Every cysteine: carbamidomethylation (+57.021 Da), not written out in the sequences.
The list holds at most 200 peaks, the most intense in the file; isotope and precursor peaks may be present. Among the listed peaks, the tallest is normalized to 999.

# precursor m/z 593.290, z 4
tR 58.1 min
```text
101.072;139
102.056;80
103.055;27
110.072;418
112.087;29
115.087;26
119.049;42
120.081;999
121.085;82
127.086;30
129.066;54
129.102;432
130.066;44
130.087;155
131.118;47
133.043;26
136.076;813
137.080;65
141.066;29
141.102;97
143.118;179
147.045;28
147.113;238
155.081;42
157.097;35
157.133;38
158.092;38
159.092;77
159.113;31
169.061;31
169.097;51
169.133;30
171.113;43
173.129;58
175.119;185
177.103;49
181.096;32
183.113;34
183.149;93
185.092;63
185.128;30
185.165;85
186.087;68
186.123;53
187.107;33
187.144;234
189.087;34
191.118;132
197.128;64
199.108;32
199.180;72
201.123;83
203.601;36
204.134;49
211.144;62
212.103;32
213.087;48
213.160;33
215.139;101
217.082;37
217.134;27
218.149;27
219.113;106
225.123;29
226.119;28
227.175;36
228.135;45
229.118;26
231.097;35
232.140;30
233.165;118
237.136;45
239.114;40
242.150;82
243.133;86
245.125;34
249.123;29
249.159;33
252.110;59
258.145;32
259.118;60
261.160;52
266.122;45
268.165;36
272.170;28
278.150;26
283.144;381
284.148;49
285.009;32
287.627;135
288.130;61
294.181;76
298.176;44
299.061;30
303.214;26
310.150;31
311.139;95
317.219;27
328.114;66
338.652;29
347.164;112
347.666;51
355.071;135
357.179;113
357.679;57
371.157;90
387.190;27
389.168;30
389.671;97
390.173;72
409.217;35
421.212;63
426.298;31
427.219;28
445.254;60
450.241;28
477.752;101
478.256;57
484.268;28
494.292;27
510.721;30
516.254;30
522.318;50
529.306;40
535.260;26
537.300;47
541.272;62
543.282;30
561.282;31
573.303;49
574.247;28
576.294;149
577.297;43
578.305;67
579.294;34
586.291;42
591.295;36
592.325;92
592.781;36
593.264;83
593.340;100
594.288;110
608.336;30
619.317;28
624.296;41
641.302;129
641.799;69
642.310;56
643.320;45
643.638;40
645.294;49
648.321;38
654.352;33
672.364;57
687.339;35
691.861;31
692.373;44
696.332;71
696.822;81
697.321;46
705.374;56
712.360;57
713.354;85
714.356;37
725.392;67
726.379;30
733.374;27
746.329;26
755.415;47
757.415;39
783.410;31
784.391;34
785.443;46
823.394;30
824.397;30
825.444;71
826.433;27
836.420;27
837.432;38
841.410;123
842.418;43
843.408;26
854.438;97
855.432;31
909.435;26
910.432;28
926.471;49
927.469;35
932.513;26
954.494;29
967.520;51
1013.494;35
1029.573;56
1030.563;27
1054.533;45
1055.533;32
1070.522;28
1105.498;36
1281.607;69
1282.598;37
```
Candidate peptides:
1) YFLQATHVQPDDIGAHMNVGR at M+1 (weak, 45%)
2) YFLQ(+0.98)ATHVQPDDIGAHMNVGR (very weak, 25%)
3) YFLQATHVQ(+0.98)PDDIGAHMNVGR (very weak, 15%)
Fragment assignments, taking the likeliest candidate:
101.072,imm Q
110.072,imm H
112.087,imm R-NH3
120.081,imm F
121.085,imm F iso1
136.076,imm Y
137.080,imm Y iso1
158.092,y1-NH3
175.119,y1
232.140,y2
242.150,int(IGA)
283.144,a2
284.148,a2 iso1
310.150,int(ATH)
311.139,b2
328.114,int(PDD)
357.179,y6++
357.679,y6++ iso1
409.217,int(ATHV)
421.212,y8++
445.254,y4
477.752,y9++
478.256,y9++ iso1
535.260,y10++
576.294,y5
577.297,y5 iso1
641.302,y12++
641.799,y12++ iso1
696.332,y6-NH3
696.822,y13-NH3++
697.321,y13-NH3++ iso1
713.354,y6
714.356,y6 iso1
784.391,y7
823.394,y15++
841.410,y8
842.418,y8 iso1
843.408,b7-H2O
909.435,y17++
954.494,y9
1281.607,y12

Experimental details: Organism(s): Homo sapiens. Sample details: material: liver tissue; method: LC-MS/MS, Q Exactive HF. Digestion enzyme: trypsin. The data were collected using HCD fragmentation.